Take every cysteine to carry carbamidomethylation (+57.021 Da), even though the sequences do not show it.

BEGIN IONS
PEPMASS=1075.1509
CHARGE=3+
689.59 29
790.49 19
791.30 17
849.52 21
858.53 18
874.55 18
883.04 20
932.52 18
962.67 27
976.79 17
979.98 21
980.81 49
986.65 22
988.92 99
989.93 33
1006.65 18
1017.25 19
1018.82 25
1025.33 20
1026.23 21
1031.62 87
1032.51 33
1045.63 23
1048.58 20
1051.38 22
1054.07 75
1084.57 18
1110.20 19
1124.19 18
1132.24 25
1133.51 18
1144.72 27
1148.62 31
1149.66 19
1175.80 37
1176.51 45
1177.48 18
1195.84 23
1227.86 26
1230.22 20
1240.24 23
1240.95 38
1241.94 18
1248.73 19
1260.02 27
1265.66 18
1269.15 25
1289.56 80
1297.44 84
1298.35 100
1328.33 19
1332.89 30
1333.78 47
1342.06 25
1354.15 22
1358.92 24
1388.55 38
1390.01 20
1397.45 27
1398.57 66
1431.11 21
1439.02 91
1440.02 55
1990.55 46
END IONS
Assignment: no peptide assigned

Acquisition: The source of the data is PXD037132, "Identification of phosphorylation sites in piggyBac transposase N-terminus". Sample source (organism): Homo sapiens. Sample details: material: purified piggyBac transposase (excised gel band); extract: in-gel AspN digest. Instrument: LTQ Orbitrap Velos. Fragment m/z values are accurate only to about 0.5.